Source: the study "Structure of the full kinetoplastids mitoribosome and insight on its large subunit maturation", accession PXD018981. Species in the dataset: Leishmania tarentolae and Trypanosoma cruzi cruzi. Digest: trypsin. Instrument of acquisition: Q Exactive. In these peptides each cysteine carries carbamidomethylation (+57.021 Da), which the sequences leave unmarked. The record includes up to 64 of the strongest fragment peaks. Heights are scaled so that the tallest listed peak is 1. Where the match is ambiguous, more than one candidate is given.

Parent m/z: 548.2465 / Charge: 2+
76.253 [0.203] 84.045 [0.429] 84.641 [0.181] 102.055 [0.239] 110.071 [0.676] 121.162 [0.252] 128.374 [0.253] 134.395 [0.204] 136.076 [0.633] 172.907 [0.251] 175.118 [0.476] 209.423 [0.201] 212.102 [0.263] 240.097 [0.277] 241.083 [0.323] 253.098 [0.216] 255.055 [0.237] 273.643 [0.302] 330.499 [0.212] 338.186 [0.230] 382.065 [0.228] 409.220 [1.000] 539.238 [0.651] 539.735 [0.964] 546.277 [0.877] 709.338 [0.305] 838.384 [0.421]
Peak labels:
- y1, 175.118
- y2, 338.186
- y3, 409.220
- y4, 546.277
- y4^2, 273.643
- y5, 709.338
- y6, 838.384
- b2-18, 240.097
- b2-17, 241.083
- p-18^2, 539.238
- p-17^2, 539.735
- Imm-E-18, 84.045
- Imm-E, 102.055
- Imm-H, 110.071
- Imm-Y, 136.076
Interpretation: QEEYHAYR [0.99]
Modified residues: none
Elemental formula: C48H66N14O16
Calculated monoisotopic mass: 1094.4781 Da
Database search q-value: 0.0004